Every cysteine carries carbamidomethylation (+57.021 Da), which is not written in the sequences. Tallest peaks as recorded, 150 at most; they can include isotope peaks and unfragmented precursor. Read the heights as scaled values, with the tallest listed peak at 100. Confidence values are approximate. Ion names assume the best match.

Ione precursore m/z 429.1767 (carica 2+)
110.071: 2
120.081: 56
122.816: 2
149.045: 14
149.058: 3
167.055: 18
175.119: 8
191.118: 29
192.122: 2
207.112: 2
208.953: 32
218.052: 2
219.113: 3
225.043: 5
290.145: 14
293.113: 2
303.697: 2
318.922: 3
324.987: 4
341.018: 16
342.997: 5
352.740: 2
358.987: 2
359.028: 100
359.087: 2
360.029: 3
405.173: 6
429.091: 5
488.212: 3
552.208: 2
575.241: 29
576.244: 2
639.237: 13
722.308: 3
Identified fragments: 175.119: y1, 290.145: y2, 405.173: y3, 552.208: y4, 639.237: y5, 219.113: b2, 488.212: y4-CH4SO, 575.241: y5-CH4SO, 722.308: y6-CH4SO, 191.118: a2, 120.081: imm(F), 192.122: a2 isotope, 576.244: y5-CH4SO isotope
Matches:
- AFSM[Oxidation]DDR: confident
Mods: oxidation on M4
Molecular formula: C34H52N10O14S
Mass error: +0.4 ppm
Intensity explained: 43%
Bond coverage: 5 of 6
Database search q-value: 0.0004
Observed mass: 856.339 Da
Order not fixed by the main ion series: A1-F2

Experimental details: Cleavage enzyme: trypsin. Acquisition details: instrument Orbitrap Exploris 240, fragmentation HCD.